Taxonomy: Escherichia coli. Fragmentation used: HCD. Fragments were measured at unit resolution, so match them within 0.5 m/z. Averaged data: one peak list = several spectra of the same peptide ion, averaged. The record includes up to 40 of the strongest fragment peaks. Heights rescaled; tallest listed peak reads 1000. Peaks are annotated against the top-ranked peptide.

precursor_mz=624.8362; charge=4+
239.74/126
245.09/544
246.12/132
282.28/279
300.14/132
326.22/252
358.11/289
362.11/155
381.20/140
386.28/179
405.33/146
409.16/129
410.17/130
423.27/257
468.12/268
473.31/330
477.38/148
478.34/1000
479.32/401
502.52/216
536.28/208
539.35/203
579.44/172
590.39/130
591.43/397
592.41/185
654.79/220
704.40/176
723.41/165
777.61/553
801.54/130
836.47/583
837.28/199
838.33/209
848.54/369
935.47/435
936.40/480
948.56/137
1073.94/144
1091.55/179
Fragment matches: 591.43 = y5+, 777.61 = y6+ +W, 848.54 = y7+ +A, 1091.55 = y9+ +DQ, 423.27 = b4+, 536.28 = b5+ +L, 836.47 = b7+ +WN, 935.47 = b8+ +V, 405.33 = b4-H2O+, 704.40 = b6-H2O+, 592.41 = y5+ iso1, 837.28 = b7+ iso1
Assignment: AIHTLWNVLDELDQAWL(+6.02)PVEK (prob. 0.90)
Cleavages seen: 8 of 20
Residues whose order the peaks leave open: A1-T4, W6-N7, L9-L12, D13-Q14, L17-K21